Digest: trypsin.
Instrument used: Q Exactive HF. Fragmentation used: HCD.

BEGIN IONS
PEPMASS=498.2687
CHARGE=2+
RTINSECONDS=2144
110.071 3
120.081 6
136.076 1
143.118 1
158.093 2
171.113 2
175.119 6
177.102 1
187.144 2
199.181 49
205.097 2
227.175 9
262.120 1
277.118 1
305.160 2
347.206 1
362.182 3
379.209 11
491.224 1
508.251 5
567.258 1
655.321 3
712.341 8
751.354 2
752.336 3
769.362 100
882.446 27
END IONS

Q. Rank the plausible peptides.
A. ILGGFEGFR - 0.99

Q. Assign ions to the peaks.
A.
175.119,y1
379.209,y3
508.251,y4
655.321,y5
712.341,y6
769.362,y7
882.446,y8
227.175,b2
158.093,y1-NH3
305.160,y2-NH3
362.182,y3-NH3
491.224,y4-NH3
751.354,y7-H2O
752.336,y7-NH3
199.181,a2
143.118,int. LG-CO
171.113,int. LG
177.102,int. GF-CO
205.097,int. GF
262.120,int. GGF
277.118,int. FE
120.081,immonium F

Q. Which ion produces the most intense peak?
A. m/z 769.362 is identified as y7, representing the last 7 residues (GGFEGFR), charge 1+.